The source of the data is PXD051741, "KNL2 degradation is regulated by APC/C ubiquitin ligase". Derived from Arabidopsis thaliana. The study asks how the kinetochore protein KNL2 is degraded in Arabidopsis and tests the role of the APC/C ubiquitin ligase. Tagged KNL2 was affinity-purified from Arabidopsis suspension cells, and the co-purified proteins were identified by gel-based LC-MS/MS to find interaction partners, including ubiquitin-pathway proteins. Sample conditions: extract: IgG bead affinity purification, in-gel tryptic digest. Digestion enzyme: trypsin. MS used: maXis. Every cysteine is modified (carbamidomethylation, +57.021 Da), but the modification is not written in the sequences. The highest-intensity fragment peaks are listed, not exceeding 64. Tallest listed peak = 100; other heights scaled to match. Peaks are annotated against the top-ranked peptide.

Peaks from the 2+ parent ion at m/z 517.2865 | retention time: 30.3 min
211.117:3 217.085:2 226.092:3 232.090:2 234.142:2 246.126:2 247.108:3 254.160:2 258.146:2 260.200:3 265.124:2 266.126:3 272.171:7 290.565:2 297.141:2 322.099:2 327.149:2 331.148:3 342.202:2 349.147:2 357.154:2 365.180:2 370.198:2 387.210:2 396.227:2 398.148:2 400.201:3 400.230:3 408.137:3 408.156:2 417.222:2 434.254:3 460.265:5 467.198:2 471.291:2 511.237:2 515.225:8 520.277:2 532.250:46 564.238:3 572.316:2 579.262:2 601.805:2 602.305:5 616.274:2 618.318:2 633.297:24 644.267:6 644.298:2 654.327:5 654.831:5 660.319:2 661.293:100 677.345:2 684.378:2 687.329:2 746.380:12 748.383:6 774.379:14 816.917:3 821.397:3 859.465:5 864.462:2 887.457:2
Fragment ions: 254.160 = b2, 260.200 = y2, 331.148 = b5++, 400.201 = b3-NH3, 408.137 = internal YDE, 417.222 = b3, 515.225 = b4-NH3, 532.250 = b4, 564.238 = internal RYDE, 633.297 = a5, 644.267 = b5-NH3, 661.293 = b5, 746.380 = a6, 774.379 = b6, 859.465 = a7, 887.457 = b7
Leading candidate: [Delta:H(2)C(2)]-ARYDEIIK [more likely than not]
Measured neutral mass: 1032.558 Da